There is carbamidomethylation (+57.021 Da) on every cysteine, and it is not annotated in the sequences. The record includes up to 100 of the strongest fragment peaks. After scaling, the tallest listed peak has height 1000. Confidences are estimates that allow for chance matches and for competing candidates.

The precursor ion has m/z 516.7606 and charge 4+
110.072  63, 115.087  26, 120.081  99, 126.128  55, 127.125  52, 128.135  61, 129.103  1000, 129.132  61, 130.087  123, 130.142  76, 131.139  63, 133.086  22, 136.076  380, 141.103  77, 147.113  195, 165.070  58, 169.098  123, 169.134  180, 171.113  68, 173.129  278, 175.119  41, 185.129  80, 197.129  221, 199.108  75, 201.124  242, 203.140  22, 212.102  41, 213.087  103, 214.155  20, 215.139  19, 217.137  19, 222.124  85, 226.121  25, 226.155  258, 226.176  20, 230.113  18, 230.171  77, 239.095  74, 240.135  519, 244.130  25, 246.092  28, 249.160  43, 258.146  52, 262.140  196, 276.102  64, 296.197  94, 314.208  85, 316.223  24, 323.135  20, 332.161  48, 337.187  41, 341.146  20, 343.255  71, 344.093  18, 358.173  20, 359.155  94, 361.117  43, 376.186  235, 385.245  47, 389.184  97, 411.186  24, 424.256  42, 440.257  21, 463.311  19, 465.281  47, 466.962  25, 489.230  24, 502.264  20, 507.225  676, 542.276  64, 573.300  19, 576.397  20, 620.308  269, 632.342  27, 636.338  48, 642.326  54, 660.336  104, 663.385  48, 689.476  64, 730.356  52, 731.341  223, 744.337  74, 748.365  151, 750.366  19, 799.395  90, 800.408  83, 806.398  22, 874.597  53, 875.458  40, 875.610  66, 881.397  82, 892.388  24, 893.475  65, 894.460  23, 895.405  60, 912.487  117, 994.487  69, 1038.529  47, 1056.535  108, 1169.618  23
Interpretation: EKPKPTPDYLM[Oxidation]QLMNDK (confident)
Monoisotopic mass: 2063.0067 Da
Error: +3.2 ppm
Bond coverage: 10 of 16
From protein: KH domain-containing RNA-binding protein QKI (QKI, Q96PU8)
Location: 9-25
Organism: Homo sapiens
Stretches of unproven order: E1-K2, P3-D8
Annotation: 129.103 [y1-18] | 507.225 [y4] | 240.135 [b2-18] | 136.076 [Imm-Y] | 620.308 [y5] | 226.155 [internal KP] | 376.186 [y3] | 731.341 [y6-17] | 262.140 [y2] | 147.113 [y1] | 748.365 [y6] | 130.087 [y1-17] | 169.098 [b3-18^2+] | 1056.535 [b9] | 213.087 [internal PD] | 389.184 [internal LM[Oxidation]Q] | 359.155 [y3-17] | 199.108 [internal PT] | 171.113 [internal PT-28] | 893.475 [b8] | 276.102 [internal M[Oxidation]Q] | 895.405 [y7] | 730.356 [y6-18] | 258.146 [b2] | 663.385 [b6-18] | 636.338 [internal PKPTPD] | 465.281 [b4-18] | 1038.529 [b9-18] | 361.117 [internal MND] | 424.256 [internal PKPT] | 337.187 [b3-18] | 875.458 [b8-18] | 246.092 [internal MN] | 244.130 [y2-18] | 411.186 [internal PTPD] | 1169.618 [b10] | 358.173 [y3-18]

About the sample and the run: organism=Homo sapiens. The sample: strain: HEK293T; material: cells; method: Q Exactive, data-dependent MS/MS. The sample was digested using trypsin. Fragmentation | HCD.